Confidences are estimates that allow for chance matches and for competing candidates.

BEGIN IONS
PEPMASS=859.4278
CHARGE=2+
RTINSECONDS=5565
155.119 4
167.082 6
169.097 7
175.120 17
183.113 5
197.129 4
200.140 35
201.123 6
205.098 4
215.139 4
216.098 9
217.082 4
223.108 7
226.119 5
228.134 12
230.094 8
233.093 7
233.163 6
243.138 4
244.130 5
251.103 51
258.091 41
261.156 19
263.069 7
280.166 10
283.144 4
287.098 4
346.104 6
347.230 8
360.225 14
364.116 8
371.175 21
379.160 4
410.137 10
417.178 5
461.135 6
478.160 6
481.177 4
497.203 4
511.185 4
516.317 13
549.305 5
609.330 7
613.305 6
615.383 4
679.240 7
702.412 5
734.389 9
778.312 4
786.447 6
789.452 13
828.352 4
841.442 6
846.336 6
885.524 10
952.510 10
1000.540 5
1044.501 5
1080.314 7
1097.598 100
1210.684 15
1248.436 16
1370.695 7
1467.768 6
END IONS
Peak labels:
  175.120 y1 +R
  786.447 y6
  885.524 y7 +V
  1000.540 y8 +D
  1097.598 y9 +P
  549.305 y9 2+
  1210.684 y10 +L
  1370.695 y11 +C[Carbamidomethyl]
  1467.768 y12 +P
  734.389 y12 2+
  251.103 b2 +YS
  233.093 b2-H2O
  223.108 a2
  371.175 int. PC[Carbamidomethyl]L
Call: YSPC[Carbamidomethyl]LPDVQEQLIR, 90%
Mods: carbamidomethylation on C4
Molecular formula: C75H120N20O24S
Calculated mass: 1716.8505 Da
Precursor mass error: -5.5 ppm
Intensity explained: 40%
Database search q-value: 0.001
Protein match: Elongation factor G, mitochondrial (A0A8R2QS57)
Protein positions: 717-730
Observed mass: 1716.841 Da

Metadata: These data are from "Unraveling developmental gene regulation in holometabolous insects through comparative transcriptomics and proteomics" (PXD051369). The sample derives from Bombyx mori. Sample conditions: material: whole animal; time: egg, freshly laid (white); stage: egg. Enzymatic digestion was performed using trypsin. Note that the data were acquired on Orbitrap Exploris 480 with HCD fragmentation.